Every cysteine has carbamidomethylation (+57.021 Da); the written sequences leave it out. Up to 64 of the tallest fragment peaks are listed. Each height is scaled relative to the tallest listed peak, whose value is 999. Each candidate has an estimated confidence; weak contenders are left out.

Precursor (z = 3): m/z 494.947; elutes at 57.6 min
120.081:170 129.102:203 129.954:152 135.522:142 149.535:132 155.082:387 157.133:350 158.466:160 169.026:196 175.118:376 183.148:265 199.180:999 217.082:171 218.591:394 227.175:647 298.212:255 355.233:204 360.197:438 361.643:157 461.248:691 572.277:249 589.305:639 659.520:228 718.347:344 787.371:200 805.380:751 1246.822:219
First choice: LLAIGPLSEQTGQR, very strong
Formula: C64H111N19O21; Monoisotopic mass: 1481.8202 Da; Intensity explained: 70%; Backbone bonds with an ion: 8 of 13; Organism: Aspergillus fumigatus; Stretches of unproven order: I4-L7, G12-Q13
Identified fragments:
mz,ion
155.082,internal GP
175.118,y1
199.180,a2
217.082,internal SE
227.175,b2
298.212,b3
355.233,internal LAIG
360.197,y3
461.248,y4
572.277,y5-NH3
589.305,y5
718.347,y6
787.371,y7-H2O
805.380,y7

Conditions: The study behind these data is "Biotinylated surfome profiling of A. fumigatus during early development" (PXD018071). Sample from Aspergillus fumigatus CEA10. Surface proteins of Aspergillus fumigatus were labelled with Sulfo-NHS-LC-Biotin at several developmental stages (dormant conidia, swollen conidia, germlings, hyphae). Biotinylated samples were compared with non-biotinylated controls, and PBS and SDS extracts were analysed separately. For digestion, trypsin was used. The peptides were measured on Q Exactive HF.